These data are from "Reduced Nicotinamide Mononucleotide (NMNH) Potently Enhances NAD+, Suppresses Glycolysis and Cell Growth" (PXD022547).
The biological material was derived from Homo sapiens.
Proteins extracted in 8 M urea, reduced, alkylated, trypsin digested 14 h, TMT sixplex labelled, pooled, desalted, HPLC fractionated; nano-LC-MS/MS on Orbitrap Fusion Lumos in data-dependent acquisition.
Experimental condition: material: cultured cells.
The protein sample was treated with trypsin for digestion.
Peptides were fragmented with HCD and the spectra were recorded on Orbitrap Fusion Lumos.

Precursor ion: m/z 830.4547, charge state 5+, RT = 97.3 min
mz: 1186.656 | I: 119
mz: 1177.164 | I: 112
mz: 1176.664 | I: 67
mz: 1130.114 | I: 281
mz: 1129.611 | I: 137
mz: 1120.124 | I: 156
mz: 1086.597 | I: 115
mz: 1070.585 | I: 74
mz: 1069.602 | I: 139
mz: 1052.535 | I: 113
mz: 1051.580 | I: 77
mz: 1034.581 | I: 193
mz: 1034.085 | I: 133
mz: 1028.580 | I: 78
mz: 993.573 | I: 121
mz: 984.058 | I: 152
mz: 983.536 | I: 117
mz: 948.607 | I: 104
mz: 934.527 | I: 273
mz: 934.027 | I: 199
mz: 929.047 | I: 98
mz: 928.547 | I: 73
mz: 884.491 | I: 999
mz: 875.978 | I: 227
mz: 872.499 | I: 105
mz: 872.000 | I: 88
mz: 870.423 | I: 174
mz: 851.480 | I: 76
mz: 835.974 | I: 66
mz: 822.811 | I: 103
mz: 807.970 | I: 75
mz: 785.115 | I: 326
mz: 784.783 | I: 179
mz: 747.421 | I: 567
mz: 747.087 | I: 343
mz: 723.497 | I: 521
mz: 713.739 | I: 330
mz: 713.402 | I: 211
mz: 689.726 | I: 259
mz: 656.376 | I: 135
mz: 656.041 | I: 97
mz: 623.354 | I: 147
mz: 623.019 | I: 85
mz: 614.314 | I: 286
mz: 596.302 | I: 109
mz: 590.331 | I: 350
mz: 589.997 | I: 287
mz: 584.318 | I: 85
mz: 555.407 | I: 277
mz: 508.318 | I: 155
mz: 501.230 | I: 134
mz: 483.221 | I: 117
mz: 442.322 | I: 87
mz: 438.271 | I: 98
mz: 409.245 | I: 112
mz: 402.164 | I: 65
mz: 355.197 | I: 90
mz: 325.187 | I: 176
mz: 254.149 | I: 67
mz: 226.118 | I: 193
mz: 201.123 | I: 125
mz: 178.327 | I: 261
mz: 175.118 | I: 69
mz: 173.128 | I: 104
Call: VGSAADIPINISETDLSLLTATVVPPSGREEPC[Carbamidomethyl]LLK[TMT6plex]R 90%
Mods: carbamidomethylation on C33 and a TMT 6/10/11-plex tag on K36
Molecular formula: C178[13C]4H308N47[15N]O59S
Theoretical neutral mass: 4147.2402 Da
Mass error: -0.7 ppm
Explained intensity: 67%
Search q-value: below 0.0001
Taxon: Homo sapiens
Peak labels: int IS-CO (173.128), y1 (175.118), int IS (201.123), b3-H2O (226.118), int PIN (325.187), int IPIN (438.271), b6-H2O (483.221), b6 (501.230), y6^2+ (508.318), y13^3+ (589.997), y13^3+ isotope (590.331), b7-H2O (596.302), b7 (614.314), y14^3+ (623.019), y14^3+ isotope (623.354), y15^3+ (656.041), y15^3+ isotope (656.376), y16^3+ (689.726), y17^3+ (713.402), y17^3+ isotope (713.739), y18^3+ (747.087), y18^3+ isotope (747.421), y19^3+ (784.783), y19^3+ isotope (785.115), y21^3+ (851.480), y13-NH3^2+ (875.978), y13^2+ (884.491), y14^2+ (934.027), y14^2+ isotope (934.527), y16^2+ (1034.085), y16^2+ isotope (1034.581), b11 (1051.580), y17^2+ (1069.602), y18^2+ (1120.124), y19^2+ (1176.664), y19^2+ isotope (1177.164)